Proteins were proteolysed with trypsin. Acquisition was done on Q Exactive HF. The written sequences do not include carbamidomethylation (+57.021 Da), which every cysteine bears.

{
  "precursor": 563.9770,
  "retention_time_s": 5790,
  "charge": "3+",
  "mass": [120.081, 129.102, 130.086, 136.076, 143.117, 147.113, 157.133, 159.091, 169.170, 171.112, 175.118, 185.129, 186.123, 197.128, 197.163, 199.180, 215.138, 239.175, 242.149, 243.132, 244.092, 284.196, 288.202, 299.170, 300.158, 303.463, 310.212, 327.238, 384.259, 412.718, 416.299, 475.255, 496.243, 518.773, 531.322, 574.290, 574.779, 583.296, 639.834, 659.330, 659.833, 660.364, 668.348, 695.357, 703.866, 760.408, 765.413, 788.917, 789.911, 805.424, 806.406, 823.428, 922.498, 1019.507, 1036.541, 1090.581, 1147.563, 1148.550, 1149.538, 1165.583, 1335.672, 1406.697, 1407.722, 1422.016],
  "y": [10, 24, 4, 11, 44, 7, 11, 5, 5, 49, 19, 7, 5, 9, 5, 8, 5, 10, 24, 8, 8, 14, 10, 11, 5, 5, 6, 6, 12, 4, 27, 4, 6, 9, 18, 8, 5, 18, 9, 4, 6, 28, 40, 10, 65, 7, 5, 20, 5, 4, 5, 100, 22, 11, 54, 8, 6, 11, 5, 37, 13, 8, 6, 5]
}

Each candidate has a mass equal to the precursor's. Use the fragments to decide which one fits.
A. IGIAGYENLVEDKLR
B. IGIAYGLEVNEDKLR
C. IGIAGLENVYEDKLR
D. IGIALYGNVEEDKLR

C, that is, IGIAGLENVYEDKLR. b and y ions with a match: 13 for A, 12 for B, 19 for C and 12 for D.

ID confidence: 99%
Annotation: immonium Y (136.076) | a2 (143.117) | internal-IA-CO (157.133) | b2 (171.112) | y1 (175.118) | internal-IA (185.129) | internal-LE-CO (215.138) | internal-GIA (242.149) | internal-LE (243.132) | internal-EN (244.092) | b3 (284.196) | y2 (288.202) | internal-GIAG (299.170) | y3 (416.299) | y8++ (518.773) | y4 (531.322) | y9-H2O++ (574.290) | y9-NH3++ (574.779) | y9++ (583.296) | y10++ (639.834) | y11-NH3++ (659.833) | y5 (660.364) | y11++ (668.348) | y12-NH3++ (695.357) | y12++ (703.866) | y13++ (760.408) | y14++ (788.917) | y6-H2O (805.424) | y6-NH3 (806.406) | y6 (823.428) | y7 (922.498) | y8-NH3 (1019.507) | y8 (1036.541) | y9-H2O (1147.563) | y9-NH3 (1148.550) | y9 (1165.583) | y11 (1335.672)